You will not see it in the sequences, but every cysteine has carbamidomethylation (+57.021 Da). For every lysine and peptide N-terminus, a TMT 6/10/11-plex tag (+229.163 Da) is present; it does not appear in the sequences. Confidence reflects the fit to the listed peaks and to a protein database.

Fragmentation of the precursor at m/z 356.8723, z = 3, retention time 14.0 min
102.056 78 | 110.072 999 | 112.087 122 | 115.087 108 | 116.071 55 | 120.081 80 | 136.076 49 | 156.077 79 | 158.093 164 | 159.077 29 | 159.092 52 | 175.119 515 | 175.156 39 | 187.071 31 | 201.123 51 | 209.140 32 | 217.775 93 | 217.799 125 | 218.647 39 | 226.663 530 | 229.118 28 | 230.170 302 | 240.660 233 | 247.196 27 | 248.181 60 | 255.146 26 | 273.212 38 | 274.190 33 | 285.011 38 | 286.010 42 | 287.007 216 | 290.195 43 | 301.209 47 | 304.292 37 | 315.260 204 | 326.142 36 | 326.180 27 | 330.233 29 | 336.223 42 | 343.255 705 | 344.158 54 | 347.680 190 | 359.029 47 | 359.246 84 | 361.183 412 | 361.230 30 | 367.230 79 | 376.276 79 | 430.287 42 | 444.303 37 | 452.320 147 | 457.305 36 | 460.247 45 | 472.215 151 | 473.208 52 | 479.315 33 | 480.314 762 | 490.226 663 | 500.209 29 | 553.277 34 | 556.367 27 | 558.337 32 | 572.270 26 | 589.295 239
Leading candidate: LHVEGER
Chance of being right: 0.90
Mods: only the fixed ones
Precursor error: +2.3 ppm
Matched intensity: 68%
Fragment assignments:
y1	175.119
y3	361.183
y4	490.226
y5	589.295
b1	343.255
b2	480.314
b2 2+	240.660
b3 2+	290.195
y1-NH3	158.093
y3-NH3	344.158
y4-H2O	472.215
y5-NH3	572.270
a1	315.260
a2	452.320
int EG-CO	159.077
int EG	187.071
int VE-CO	201.123
int VE	229.118
imm E	102.056
imm H	110.072
imm R-NH3	112.087
tag ion	230.170

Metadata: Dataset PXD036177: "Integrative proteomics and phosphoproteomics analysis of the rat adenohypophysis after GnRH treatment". Biological source: Rattus norvegicus. Experimental condition: material: adenohypophysis; multiplexed conditions: negative control and GnRH (gonadorelin) treated. Proteins were cut into peptides with trypsin. Spectra were recorded on Q Exactive HF using HCD fragmentation.